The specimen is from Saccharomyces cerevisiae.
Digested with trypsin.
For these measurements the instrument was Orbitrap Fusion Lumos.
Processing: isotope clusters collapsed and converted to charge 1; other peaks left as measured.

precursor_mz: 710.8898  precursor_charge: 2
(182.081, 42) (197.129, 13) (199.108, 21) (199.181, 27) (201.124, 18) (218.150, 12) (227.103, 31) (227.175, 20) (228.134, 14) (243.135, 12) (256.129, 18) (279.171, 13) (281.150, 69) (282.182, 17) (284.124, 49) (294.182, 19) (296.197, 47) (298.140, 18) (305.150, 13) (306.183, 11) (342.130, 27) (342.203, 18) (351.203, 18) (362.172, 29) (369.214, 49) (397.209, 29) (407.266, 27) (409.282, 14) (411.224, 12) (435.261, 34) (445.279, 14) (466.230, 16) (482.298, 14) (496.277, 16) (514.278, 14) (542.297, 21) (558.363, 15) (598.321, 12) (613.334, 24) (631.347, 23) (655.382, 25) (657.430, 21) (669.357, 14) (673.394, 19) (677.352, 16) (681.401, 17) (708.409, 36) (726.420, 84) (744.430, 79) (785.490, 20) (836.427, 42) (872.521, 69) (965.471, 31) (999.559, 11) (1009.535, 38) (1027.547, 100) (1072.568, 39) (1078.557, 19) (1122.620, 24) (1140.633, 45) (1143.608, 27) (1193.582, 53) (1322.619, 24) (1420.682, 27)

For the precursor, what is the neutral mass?
By the relation M = (m/z − 1.00728) × 2, M is 1419.765 Da.

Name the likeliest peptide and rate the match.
{"APLTFTIPEGIVY": "confident, 99%"}

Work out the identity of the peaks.
182.081 is y1, 281.150 is y2, 282.182 is b3, 284.124 is internal PEG, 397.209 is internal IPEG, 496.277 is internal PEGIV, 613.334 is b6-H2O, 631.347 is b6, 673.394 is internal PLTFTI, 677.352 is y6, 726.420 is b7-H2O, 744.430 is b7, 1009.535 is b10-H2O, 1027.547 is b10, 1122.620 is b11-H2O, 1140.633 is b11

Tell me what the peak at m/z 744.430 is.
m/z 744.430, ion b7, the first 7 residues (APLTFTI), charge 1+.

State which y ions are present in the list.
y1, y2 and y6.

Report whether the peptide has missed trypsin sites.
No missed cleavages.